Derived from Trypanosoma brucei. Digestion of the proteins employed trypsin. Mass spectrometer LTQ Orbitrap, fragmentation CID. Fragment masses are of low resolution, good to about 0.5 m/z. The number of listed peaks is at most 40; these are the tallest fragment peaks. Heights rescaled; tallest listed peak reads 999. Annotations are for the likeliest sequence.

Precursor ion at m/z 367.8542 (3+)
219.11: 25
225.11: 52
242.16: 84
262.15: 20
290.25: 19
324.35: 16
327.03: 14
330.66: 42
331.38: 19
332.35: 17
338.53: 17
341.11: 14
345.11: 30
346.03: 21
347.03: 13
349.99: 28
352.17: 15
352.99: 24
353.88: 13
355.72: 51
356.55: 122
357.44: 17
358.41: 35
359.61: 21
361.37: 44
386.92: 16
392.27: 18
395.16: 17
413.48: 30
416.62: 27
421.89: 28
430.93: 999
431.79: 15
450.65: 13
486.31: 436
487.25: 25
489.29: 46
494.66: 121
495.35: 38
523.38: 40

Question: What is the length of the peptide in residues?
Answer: The peptide is 9 residues long.

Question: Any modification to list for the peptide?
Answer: The answer is no.

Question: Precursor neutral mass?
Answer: The m/z less the proton mass (1.00728), all multiplied by 3, is 1100.541 Da.

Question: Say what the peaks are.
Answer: y4 = 523.38 | y7++ = 430.93 | y8++ = 494.66 | b2 = 242.16 | b2-NH3 = 225.11

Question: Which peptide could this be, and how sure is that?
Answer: LQAEHYQGR
Conf.: 0.99

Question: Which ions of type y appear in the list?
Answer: y4, y7 and y8.

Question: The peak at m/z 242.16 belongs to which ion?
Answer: For m/z 242.16, the assignment is b2: the first 2 residues (LQ), charge 1+.

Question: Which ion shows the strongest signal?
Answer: At m/z 430.93 the ion is y7++, which denotes the last 7 residues (AEHYQGR), charge 2+.

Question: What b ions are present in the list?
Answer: b2.